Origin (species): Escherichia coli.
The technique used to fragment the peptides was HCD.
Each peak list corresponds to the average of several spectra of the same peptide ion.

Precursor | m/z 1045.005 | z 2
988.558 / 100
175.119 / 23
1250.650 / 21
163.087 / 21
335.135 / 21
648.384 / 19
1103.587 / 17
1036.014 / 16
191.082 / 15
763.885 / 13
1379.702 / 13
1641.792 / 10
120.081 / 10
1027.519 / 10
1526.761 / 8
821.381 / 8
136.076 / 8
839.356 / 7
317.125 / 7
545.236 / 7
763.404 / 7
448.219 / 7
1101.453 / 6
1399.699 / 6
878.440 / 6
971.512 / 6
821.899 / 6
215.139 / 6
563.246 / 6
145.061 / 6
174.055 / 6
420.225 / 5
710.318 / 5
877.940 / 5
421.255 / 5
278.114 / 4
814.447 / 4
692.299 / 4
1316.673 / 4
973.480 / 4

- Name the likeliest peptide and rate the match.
  GSW[+3.9949]LDFEFDPKDNLFVR, probability 99%

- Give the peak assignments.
  120.08 is imm. F, 145.06 is b2, 175.12 is y1, 278.11 is SW[+3.9949] internal, 317.13 is b3-H2O, 335.14 is b3, 420.23 is a4, 421.26 is y3, 448.22 is b4, 545.24 is b5-H2O, 563.25 is b5, 648.38 is y5, 692.30 is b6-H2O, 710.32 is b6, 763.40 is y6, 763.89 is y12++, 839.36 is b7, 877.94 is y14++, 878.44 is y14++ iso1, 988.56 is y8, 1101.45 is b9, 1103.59 is y9, 1250.65 is y10, 1379.70 is y11, 1526.76 is y12, 1641.79 is y13

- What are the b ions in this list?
  b2, b3, b4, b5, b6, b7 and b9.

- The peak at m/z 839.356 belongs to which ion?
  mz=839.356; ion=b7; description=the first 7 residues (GSWLDFE), charge 1+